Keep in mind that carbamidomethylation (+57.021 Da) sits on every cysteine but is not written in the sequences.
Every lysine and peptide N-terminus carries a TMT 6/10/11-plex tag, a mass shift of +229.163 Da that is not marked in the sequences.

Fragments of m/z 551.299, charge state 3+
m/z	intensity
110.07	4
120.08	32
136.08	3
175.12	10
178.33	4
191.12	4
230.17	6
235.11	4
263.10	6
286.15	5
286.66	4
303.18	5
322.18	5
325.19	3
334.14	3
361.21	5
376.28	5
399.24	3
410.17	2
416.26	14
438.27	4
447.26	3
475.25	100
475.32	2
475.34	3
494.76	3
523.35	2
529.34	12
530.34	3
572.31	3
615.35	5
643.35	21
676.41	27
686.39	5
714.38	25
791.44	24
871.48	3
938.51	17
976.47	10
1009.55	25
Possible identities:
#1 MNPAAFDFLLQR (confident)
Elemental formula: C73[13C]4H119N18[15N]O19S
Intensity explained: 87%
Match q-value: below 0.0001
Taxon: Homo sapiens
Precursor neutral mass: 1650.875 Da
Marked peaks:
110.07	4	unassigned
120.08	32	Imm-F
136.08	3	unassigned
175.12	10	y1
178.33	4	unassigned
191.12	4	unassigned
230.17	6	whole tag
235.11	4	unassigned
263.10	6	internal-FD
286.15	5	y2-NH3
286.66	4	unassigned
303.18	5	y2
322.18	5	unassigned
325.19	3	unassigned
334.14	3	internal-AFD
361.21	5	b1
376.28	5	unassigned
399.24	3	y3-NH3
410.17	2	internal-FDF
416.26	14	y3
438.27	4	unassigned
447.26	3	a2
475.25	100	b2
475.32	2	unassigned
475.34	3	unassigned
494.76	3	unassigned
523.35	2	unassigned
529.34	12	y4
530.34	3	unassigned
572.31	3	b3
615.35	5	a4
643.35	21	b4
676.41	27	y5
686.39	5	a5
714.38	25	b5
791.44	24	y6
871.48	3	unassigned
938.51	17	y7
976.47	10	b7
1009.55	25	y8

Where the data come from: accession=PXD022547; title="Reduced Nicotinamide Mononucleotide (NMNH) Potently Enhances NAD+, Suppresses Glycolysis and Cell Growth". organism=Homo sapiens. Conditions of this sample: material: cultured cells. The digesting enzyme was trypsin. The instrument in this experiment was Orbitrap Fusion Lumos; ions were fragmented by HCD.